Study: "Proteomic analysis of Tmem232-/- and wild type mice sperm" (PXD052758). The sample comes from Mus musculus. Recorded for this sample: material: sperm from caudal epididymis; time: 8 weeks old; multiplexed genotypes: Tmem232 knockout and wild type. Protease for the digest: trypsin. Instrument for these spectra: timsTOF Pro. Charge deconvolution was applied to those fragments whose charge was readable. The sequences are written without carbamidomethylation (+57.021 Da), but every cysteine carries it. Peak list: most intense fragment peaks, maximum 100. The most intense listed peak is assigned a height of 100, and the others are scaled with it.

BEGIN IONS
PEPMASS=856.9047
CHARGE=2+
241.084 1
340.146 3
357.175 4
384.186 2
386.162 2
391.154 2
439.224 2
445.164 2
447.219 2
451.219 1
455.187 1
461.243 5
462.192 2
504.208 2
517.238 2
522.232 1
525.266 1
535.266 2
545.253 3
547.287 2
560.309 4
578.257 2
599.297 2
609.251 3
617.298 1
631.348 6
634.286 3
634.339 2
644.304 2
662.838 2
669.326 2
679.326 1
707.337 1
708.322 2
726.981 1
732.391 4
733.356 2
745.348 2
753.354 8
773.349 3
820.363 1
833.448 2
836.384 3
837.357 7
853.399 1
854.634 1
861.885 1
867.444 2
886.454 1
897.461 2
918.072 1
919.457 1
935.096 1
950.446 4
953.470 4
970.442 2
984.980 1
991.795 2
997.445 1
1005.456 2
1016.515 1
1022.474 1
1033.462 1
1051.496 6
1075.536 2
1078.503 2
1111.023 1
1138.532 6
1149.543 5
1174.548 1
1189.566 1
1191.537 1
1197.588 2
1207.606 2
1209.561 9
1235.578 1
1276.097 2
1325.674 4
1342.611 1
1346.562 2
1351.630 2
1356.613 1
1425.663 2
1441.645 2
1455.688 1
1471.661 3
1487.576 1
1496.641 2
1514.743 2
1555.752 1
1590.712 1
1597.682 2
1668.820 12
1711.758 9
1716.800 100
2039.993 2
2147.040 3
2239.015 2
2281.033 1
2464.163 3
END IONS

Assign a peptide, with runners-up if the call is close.
LQDFASTIEVM(ox)EEGK [0.99]

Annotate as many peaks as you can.
609.251	y5
708.322	y6 +V
837.357	y7 +E
950.446	y8 +I
1051.496	y9 +T
1138.532	y10 +S
1209.561	y11 +A
1356.613	y12 +F
1471.661	y13 +D
357.175	b3 +LQD
545.253	y5-CH4SO
886.454	y8-CH4SO
517.238	y9-H2O²⁺
1191.537	y11-H2O
340.146	b3-NH3
644.304	b6-H2O
745.348	b7-H2O